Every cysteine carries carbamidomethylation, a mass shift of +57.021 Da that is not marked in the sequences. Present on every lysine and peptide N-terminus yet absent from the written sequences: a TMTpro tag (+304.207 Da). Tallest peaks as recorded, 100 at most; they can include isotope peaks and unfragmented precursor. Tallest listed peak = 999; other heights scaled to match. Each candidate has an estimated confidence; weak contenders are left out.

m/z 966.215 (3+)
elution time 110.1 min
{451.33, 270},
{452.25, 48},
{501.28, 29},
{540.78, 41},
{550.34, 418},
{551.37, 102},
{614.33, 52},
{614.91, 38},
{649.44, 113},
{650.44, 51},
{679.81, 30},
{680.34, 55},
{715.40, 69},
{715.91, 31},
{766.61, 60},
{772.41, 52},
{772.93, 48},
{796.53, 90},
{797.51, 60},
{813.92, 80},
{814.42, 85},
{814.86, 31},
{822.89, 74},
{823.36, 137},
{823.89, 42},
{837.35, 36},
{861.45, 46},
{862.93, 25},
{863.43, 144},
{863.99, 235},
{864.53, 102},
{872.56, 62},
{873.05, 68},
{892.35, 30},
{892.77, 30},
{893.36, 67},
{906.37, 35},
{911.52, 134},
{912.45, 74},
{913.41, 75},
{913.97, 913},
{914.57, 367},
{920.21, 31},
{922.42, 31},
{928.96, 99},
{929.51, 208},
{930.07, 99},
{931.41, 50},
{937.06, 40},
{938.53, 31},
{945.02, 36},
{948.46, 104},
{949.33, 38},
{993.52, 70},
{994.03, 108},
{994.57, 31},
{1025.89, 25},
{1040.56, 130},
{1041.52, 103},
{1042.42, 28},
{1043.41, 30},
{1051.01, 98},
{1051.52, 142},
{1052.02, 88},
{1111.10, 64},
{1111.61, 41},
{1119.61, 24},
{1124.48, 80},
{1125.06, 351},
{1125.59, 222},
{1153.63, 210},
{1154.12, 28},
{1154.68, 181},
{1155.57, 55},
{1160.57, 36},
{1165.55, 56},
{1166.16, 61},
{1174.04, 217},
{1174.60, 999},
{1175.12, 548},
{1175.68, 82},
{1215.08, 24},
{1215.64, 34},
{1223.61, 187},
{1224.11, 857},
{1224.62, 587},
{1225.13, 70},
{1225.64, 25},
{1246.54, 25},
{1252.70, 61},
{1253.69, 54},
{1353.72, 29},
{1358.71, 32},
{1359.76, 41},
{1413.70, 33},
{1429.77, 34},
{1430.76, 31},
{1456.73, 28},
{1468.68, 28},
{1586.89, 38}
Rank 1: IHELAETFLANTVIEDFVVK
Confidence in the match: confident, 99%
Modifications: only the fixed ones | Calculated monoisotopic mass: 2895.6243 Da | Bonds covered: 11 of 19 | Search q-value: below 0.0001 | Taxon: Streptomyces formicae
Assignments:
ion	m/z
b18++	1174.60
b19++	1224.11
y2	550.34
b17++	1125.06
y1	451.33
y7	1153.63
b14++	929.51
b13-H2O++	863.43
b16++	1051.52
b12++	823.36
y5	911.52
y6	1040.56
y3	649.44
b15++	994.03
y6 isotope	1041.52
y2 isotope	551.37
y4	796.53
b12-H2O++	813.92
y5 isotope	912.45
b10++	715.40
b13++	872.56
y8	1252.70
y8 isotope	1253.69
b11++	772.41
y3 isotope	650.44
y1 isotope	452.25
b10	1429.77
b9	1358.71
b10 isotope	1430.76
b9++	679.81
y9	1353.72

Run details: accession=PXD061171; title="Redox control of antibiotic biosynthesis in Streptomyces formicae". Sample source (organism): Streptomyces formicae. Recorded for this sample: material: whole-cell biomass; medium: SFM agar; time: 5 days growth. Proteolysis was carried out with trypsin. Fragmentation: CID; instrument: Orbitrap Eclipse. Fragment tolerance: 0.5 m/z.